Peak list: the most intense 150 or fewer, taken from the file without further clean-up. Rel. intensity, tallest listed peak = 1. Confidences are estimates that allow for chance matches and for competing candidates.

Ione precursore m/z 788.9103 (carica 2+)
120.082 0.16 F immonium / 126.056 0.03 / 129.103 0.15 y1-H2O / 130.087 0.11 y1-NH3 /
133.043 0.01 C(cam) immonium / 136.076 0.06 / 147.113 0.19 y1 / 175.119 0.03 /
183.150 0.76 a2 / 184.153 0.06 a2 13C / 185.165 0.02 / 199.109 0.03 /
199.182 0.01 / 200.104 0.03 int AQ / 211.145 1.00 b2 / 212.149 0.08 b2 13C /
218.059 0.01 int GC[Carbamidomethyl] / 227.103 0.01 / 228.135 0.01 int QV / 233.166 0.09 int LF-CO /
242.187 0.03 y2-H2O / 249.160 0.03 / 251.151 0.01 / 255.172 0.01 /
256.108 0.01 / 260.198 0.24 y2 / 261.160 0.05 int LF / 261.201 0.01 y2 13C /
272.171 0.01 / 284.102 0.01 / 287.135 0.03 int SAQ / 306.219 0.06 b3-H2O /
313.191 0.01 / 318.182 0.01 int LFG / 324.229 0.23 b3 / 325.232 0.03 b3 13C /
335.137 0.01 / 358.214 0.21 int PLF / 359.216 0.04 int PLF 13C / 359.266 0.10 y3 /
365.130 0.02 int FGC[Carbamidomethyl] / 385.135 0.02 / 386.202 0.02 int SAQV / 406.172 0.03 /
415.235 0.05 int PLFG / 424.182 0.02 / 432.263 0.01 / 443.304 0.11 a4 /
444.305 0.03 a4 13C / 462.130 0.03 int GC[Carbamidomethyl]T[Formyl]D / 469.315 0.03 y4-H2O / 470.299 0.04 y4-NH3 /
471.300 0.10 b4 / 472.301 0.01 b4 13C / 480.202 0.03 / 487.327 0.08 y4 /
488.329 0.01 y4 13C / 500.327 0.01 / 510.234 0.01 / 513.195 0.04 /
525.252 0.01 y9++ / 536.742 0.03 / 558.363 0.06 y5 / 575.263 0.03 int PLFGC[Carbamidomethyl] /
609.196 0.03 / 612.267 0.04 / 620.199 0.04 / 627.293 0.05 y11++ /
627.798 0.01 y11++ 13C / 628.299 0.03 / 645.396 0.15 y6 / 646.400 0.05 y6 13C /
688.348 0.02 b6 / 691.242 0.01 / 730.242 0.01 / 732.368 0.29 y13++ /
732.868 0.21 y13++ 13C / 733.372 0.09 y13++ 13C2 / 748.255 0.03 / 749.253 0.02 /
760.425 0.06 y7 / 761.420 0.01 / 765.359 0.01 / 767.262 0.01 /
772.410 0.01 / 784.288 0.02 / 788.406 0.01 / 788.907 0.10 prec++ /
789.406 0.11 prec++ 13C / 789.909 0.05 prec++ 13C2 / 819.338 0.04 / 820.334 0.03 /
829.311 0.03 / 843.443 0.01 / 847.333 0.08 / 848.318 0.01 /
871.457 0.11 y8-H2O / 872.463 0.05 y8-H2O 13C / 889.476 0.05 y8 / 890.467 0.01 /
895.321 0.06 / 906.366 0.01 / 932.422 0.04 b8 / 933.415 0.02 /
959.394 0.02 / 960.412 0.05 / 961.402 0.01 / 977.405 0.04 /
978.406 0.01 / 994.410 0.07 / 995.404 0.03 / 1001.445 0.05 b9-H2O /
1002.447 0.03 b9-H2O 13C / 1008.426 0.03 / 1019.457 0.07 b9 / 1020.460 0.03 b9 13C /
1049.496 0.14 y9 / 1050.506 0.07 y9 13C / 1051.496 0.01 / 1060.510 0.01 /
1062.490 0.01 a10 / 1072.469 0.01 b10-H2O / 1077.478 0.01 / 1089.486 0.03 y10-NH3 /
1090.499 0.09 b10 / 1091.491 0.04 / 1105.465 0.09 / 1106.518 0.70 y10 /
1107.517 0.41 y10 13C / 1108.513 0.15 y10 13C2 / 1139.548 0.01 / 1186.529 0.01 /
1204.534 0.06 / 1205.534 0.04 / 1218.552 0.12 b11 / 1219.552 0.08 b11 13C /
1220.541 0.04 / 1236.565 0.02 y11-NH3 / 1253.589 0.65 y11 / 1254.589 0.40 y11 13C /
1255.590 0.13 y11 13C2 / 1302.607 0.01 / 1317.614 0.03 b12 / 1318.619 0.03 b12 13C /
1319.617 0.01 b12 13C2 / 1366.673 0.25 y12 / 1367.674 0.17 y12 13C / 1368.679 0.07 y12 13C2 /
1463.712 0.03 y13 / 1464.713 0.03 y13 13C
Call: LPLFGC[Carbamidomethyl]T[Formyl]DSAQVLK [0.90]
Explained intensity: 85%
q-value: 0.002
Observed mass: 1575.806 Da
Stretches of unproven order: none

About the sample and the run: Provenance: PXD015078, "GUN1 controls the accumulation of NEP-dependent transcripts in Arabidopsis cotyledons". Source organism: Arabidopsis thaliana. Sample conditions: strain: Col-0; genotype: wild type; material: seedlings (cotyledons); treatment: none (no lincomycin); time: 6 days after sowing; extract: soluble protein fraction. Enzyme: trypsin. Acquired on Q Exactive.